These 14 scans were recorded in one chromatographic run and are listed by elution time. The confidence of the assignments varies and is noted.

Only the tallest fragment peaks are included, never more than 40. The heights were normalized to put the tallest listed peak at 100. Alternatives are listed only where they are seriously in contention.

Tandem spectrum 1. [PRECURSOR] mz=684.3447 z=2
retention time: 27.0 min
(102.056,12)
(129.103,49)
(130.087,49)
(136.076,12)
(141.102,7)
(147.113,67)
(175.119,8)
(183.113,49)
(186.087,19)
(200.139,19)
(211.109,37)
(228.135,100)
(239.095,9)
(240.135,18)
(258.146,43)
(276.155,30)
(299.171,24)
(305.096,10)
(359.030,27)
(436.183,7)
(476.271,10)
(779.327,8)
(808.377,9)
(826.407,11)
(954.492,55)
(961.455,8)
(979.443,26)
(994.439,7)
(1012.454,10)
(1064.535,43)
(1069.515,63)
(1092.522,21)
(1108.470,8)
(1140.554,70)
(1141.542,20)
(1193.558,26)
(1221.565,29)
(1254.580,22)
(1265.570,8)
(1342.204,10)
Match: LNADGATNLSLEK plus a sodium ion in place of a proton (+21.982 Da), site not determined - 90%
Annotation: 102.06 = imm. E | 129.10 = y1-18 | 130.09 = y1-17 | 147.11 = y1 | 186.09 = int(NA) | 200.14 = a2 | 211.11 = b2-17 | 228.14 = b2 | 258.15 = y2-18 | 276.16 = y2 | 299.17 = b3 | 436.18 = b4 | 476.27 = y4 | 779.33 = b8 | 979.44 = b10 | 1064.54 = a11 | 1069.52 = y10 | 1092.52 = b11 | 1140.55 = y11 | 1221.57 = b12 | 1254.58 = y12

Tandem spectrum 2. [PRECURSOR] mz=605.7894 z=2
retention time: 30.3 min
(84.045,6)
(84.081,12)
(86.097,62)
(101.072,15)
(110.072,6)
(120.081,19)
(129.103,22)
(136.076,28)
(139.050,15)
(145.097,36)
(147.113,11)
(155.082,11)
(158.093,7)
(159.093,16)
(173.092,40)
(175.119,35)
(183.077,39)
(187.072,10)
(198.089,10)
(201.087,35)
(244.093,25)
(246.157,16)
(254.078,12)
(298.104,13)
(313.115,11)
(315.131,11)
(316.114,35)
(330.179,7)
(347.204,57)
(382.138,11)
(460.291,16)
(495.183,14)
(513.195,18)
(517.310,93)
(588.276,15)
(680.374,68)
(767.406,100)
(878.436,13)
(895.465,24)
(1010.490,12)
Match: (+27.99)-TADQSYGITAR - 85%
Elemental formula: C50H79N15O20
Annotation: 84.05 = imm. Q-17 | 86.10 = imm. L/I | 101.07 = imm. Q | 136.08 = imm. Y | 158.09 = y1-17 | 173.09 = a2 | 175.12 = y1 | 183.08 = b2-18 | 187.07 = int(AD) | 201.09 = b2 | 244.09 = int(DQ) | 246.16 = y2 | 298.10 = b3-18 | 315.13 = int(ADQ) | 316.11 = b3 | 330.18 = y3-17 | 347.20 = y3 | 460.29 = y4 | 513.20 = b5-18 | 517.31 = y5 | 680.37 = y6 | 767.41 = y7 | 878.44 = y8-17 | 895.47 = y8 | 1010.49 = y9

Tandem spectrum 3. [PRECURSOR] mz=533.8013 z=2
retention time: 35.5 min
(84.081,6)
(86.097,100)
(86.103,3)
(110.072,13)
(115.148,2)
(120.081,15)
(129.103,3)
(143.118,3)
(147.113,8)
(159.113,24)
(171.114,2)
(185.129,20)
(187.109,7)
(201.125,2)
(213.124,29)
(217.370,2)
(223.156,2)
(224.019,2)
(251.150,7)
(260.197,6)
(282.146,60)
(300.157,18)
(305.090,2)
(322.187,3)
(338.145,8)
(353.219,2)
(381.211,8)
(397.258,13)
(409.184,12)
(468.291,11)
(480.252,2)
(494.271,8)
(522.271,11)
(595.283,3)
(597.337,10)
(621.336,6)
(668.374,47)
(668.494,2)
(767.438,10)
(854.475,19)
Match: (+27.99)-AISVAEAHLK - 85%
Elemental formula: C47H79N13O15
Annotation: 84.08 = imm. K-17 | 86.10 = imm. L/I | 110.07 = imm. H | 129.10 = y1-18 | 143.12 = int(VA-28) | 147.11 = y1 | 159.11 = int(SV-28) | 171.11 = int(VA) | 185.13 = a2 | 187.11 = int(SV) | 201.13 = int(IS) | 213.12 = b2 | 223.16 = int(HL-28) | 251.15 = int(HL) | 260.20 = y2 | 282.15 = b3-18 | 300.16 = b3 | 322.19 = int(AHL) | 338.15 = int(EAH) | 381.21 = b4-18 | 397.26 = y3 | 409.18 = int(AEAH) | 468.29 = y4 | 597.34 = y5 | 668.37 = y6 | 767.44 = y7 | 854.48 = y8

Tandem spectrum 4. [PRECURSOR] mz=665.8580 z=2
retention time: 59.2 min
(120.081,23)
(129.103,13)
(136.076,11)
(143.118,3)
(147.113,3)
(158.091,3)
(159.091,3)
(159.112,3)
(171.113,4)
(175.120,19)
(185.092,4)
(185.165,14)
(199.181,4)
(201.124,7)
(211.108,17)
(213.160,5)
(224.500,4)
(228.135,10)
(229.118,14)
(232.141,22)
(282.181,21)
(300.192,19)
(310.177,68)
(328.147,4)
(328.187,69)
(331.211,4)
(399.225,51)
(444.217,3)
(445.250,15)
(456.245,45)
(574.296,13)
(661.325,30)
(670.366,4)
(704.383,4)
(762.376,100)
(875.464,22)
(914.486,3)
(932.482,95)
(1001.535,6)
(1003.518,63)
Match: (+27.99)-ISVAGITSENVGR - 90%
Elemental formula: C55H95N17O21
Annotation: 143.12 = int(VA-28) | 158.09 = y1-17 | 171.11 = int(VA) | 175.12 = y1 | 201.12 = a2 | 211.11 = b2-18 | 228.14 = int(VAG) | 229.12 = b2 | 232.14 = y2 | 300.19 = a3 | 310.18 = b3-18 | 328.19 = b3 | 331.21 = y3 | 399.23 = b4 | 445.25 = y4 | 456.25 = b5 | 574.30 = y5 | 661.33 = y6 | 762.38 = y7 | 875.46 = y8 | 932.48 = y9 | 1003.52 = y10

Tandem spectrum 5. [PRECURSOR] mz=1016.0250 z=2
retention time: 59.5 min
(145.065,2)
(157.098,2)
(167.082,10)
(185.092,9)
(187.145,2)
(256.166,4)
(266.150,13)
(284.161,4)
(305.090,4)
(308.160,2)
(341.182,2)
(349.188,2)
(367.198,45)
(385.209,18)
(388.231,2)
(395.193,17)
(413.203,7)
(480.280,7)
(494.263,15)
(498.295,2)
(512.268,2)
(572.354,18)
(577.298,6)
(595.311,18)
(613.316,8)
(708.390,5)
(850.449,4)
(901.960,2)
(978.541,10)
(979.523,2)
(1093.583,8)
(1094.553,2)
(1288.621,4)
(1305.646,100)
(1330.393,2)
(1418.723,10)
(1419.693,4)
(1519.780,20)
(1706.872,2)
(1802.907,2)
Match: (+27.99)-VTPSVTIPDDKYDALVNR - 85%
Elemental formula: C89H143N23O31
Annotation: 157.10 = int(PS-28) | 167.08 = int(PS-18) | 185.09 = int(PS) | 266.15 = int(PSV-18) | 284.16 = int(PSV) | 308.16 = b3-18 | 385.21 = a4 | 388.23 = y3 | 395.19 = b4-18 | 413.20 = b4 | 494.26 = b5-18 | 498.30 = int(PSVTI) | 512.27 = b5 | 572.35 = y5 | 595.31 = b6-18 | 613.32 = b6 | 708.39 = b7-18 | 850.45 = y7 | 901.96 = y16^2 | 978.54 = y8 | 1093.58 = y9 | 1288.62 = y11-17 | 1305.65 = y11 | 1418.72 = y12 | 1519.78 = y13 | 1802.91 = y16

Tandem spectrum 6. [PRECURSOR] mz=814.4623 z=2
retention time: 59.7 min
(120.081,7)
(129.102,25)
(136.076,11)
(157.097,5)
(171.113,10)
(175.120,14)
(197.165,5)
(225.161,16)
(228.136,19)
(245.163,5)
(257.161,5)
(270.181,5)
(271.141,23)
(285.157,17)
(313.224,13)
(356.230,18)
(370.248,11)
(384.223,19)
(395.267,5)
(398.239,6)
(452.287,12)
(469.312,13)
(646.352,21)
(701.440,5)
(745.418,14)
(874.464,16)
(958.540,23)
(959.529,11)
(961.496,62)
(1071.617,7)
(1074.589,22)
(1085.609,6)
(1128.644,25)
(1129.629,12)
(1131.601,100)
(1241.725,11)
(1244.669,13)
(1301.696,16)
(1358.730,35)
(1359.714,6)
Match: GVIGGIGLSEVS(+27.99)AATIR - 65%; or GVIGGIGLSEVSAAT(+27.99)IR - 25%
Annotation for the leading candidate: 129.10 = a2 | 157.10 = b2 | 171.11 = int(IG) | 175.12 = y1 | 228.14 = int(IGG) | 270.18 = b3 | 285.16 = int(GGIG) | 356.23 = a5 | 384.22 = b5 | 646.35 = y6 | 745.42 = y7 | 874.46 = y8 | 961.50 = y9 | 1074.59 = y10 | 1131.60 = y11 | 1301.70 = y13 | 1358.73 = y14

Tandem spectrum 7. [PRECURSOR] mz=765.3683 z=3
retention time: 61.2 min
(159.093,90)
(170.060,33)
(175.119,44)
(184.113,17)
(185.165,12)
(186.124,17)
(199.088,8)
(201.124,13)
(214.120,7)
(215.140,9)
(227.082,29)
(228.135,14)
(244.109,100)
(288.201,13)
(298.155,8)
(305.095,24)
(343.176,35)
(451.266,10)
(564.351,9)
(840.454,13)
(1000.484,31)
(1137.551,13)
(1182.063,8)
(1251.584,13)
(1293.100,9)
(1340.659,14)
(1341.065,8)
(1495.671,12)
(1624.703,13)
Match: WGVINVEDENHC(+57.02)EFIYLR with an M+1 precursor - 98%
Elemental formula: C103H149N27O31S
Annotation: 159.09 = imm. W | 175.12 = y1 | 186.12 = int(NV-28) | 214.12 = int(NV) | 228.14 = int(IN) | 244.11 = b2 | 288.20 = y2 | 343.18 = b3 | 451.27 = y3 | 564.35 = y4 | 840.45 = y6 | 1000.48 = y7 | 1137.55 = y8 | 1251.58 = y9 | 1495.67 = y11 | 1624.70 = y12

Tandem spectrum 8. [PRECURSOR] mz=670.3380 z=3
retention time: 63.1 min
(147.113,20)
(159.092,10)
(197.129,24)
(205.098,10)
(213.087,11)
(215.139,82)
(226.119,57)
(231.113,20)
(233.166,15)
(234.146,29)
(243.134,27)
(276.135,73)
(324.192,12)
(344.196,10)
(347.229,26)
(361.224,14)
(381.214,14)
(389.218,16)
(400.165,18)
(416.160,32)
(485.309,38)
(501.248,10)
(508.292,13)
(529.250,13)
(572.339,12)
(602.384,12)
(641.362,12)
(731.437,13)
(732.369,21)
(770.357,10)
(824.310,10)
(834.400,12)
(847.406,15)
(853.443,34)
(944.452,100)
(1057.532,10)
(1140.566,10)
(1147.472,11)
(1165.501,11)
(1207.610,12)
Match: EIVGAASSSPEDLEAAILSK plus a sodium ion in place of a proton (+21.982 Da), site not determined - 40%
Annotation: 147.11 = y1 | 215.14 = a2 | 234.15 = y2 | 243.13 = b2 | 324.19 = b3-18 | 347.23 = y3 | 381.21 = b4-18 | 602.38 = y6 | 731.44 = y7 | 834.40 = y17^2 | 1147.47 = b12-18 | 1165.50 = b12 | 1207.61 = y11

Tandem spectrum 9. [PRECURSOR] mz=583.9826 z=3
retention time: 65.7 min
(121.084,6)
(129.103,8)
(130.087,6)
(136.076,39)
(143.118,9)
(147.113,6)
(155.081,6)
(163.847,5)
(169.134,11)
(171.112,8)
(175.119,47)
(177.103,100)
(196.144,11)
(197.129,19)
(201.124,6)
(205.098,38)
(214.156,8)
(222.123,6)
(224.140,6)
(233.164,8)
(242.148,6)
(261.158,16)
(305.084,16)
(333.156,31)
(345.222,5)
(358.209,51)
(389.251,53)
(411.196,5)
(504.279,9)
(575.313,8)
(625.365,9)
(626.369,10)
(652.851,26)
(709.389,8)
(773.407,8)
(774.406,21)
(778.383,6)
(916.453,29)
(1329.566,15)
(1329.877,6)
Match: no confident match

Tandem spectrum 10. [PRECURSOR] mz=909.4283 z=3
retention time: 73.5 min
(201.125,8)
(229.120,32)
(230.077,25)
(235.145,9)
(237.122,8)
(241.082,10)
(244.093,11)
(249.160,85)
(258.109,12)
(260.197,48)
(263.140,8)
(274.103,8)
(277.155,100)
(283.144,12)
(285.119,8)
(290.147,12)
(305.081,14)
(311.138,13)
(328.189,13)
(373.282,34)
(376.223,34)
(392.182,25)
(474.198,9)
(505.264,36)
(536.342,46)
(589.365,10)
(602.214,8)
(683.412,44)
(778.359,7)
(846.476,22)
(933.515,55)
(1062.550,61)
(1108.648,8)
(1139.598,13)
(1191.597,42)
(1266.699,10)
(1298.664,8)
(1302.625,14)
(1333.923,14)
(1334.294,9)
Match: LYVEVSDAANDGGDQEESYFYLLK with an M+1 precursor - 85%
Elemental formula: C122H177N27O44
Annotation: 201.13 = int(VE-28) | 229.12 = int(VE) | 230.08 = int(ND) | 235.15 = int(YV-28) | 244.09 = int(DQ) | 249.16 = a2 | 258.11 = int(QE) | 260.20 = y2 | 263.14 = int(YV) | 274.10 = int(SDA) | 277.16 = b2 | 283.14 = int(YF-28) | 311.14 = int(YF) | 328.19 = int(VEV) | 373.28 = y3 | 376.22 = b3 | 392.18 = int(YVE) | 505.26 = b4 | 536.34 = y4 | 683.41 = y5 | 846.48 = y6 | 933.52 = y7 | 1062.55 = y8 | 1191.60 = y9 | 1302.63 = y10-17

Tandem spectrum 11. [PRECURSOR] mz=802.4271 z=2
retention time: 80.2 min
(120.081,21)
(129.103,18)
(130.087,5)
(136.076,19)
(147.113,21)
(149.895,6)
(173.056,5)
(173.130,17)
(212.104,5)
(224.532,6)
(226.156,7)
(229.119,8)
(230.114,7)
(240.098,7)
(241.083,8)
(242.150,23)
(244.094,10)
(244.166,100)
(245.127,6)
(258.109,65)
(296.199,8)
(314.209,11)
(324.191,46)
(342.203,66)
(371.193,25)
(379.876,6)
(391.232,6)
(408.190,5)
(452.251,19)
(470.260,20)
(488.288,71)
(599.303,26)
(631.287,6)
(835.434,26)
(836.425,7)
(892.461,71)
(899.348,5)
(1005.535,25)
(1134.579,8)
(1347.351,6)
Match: (+27.99)-LSIQELGPSYPFPK - 85%
Elemental formula: C76H114N16O22
Annotation: 120.08 = imm. F | 129.10 = y1-18 | 130.09 = y1-17 | 136.08 = imm. Y | 147.11 = y1 | 226.16 = y2-18 | 229.12 = b2 | 230.11 = int(QE-28) | 240.10 = int(QE-18) | 242.15 = int(IQ) | 244.17 = y2 | 245.13 = int(PF) | 258.11 = int(QE) | 314.21 = a3 | 324.19 = b3-18 | 342.20 = b3 | 371.19 = int(IQE) | 391.23 = y3 | 408.19 = int(YPF) | 452.25 = b4-18 | 470.26 = b4 | 488.29 = y4 | 599.30 = b5 | 835.43 = y7 | 892.46 = y8 | 1005.54 = y9 | 1134.58 = y10

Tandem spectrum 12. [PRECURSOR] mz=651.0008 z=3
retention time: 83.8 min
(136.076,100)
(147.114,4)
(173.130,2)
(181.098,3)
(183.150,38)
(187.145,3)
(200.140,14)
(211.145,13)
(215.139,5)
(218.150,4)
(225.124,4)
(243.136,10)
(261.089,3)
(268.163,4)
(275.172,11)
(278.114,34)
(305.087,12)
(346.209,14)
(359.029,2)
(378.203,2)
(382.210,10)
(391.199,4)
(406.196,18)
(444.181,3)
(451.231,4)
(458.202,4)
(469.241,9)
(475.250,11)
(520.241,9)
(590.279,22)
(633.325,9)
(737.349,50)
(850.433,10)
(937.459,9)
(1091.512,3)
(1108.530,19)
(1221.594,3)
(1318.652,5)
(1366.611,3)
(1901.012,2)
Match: (+27.99)-TLYNIPIGNSLFDEAGAK - 85%
Elemental formula: C88H135N21O29
Annotation: 136.08 = imm. Y | 147.11 = y1 | 183.15 = int(IP-28) | 200.14 = y2-18 | 211.15 = int(IP) | 215.14 = a2 | 218.15 = y2 | 225.12 = b2-18 | 243.14 = b2 | 275.17 = y3 | 278.11 = int(YN) | 346.21 = y4 | 378.20 = a3 | 382.21 = int(PIGN) | 391.20 = int(LYN) | 406.20 = b3 | 469.24 = y9^2 | 475.25 = y5 | 520.24 = b4 | 590.28 = y6 | 633.33 = b5 | 737.35 = y7 | 850.43 = y8 | 937.46 = y9 | 1091.51 = y11-17 | 1108.53 = y11 | 1318.65 = y13

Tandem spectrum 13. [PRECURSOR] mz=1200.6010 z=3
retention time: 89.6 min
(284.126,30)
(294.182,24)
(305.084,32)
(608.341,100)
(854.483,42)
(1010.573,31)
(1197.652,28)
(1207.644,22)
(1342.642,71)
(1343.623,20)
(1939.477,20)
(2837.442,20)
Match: LPVVNFAAGGVATPADAALMM(+15.99)ELGC(+57.02)DGVFVGSGIFK with an M+2 precursor - 30%; or LPVVNFAAGGVATPADAALM(+15.99)MELGC(+57.02)DGVFVGSGIFK with an M+2 precursor - 30%
Annotation for the leading candidate: 284.13 = int(PAD) | 294.18 = y2 | 608.34 = y6 | 854.48 = y8 | 1010.57 = y10 | 1197.65 = b13 | 1342.64 = y13

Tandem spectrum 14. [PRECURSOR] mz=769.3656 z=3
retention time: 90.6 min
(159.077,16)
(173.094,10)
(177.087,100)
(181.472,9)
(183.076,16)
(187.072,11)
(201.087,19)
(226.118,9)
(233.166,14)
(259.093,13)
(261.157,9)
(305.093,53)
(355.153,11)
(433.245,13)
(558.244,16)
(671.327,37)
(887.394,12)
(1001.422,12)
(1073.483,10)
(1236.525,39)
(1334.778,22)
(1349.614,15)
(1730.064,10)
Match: IGEEEISEEGYLFAEATFISA with an M+1 precursor - 90%
Elemental formula: C104H153N21O38
Annotation: 159.08 = y2-18 | 173.09 = int(AT) | 177.09 = y2 | 183.08 = int(AE-18) | 187.07 = int(GE) | 201.09 = int(AE) | 259.09 = int(EE) | 433.25 = int(ATFI) | 558.24 = b5 | 671.33 = b6 | 887.39 = b8 | 1073.48 = b10 | 1236.53 = b11 | 1349.61 = b12

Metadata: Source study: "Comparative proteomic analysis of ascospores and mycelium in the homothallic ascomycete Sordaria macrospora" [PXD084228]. Sample: Sordaria macrospora. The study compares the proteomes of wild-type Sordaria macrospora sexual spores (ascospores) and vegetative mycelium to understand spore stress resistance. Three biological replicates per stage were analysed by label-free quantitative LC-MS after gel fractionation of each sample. Mycelium (liquid SWG, 4 days) or ascospores (solid SWG, 9-12 days) ground in liquid nitrogen, lysed; 12% SDS-PAGE lanes cut into 6 slices, in-gel digestion, C18 STAGE tips; nanoLC C18 on Q Exactive HF, data-dependent top-10 HCD. Sample conditions: genotype: wild type; medium: SWG medium. The digest was prepared with trypsin. Instrument = Q Exactive HF; fragmentation = HCD.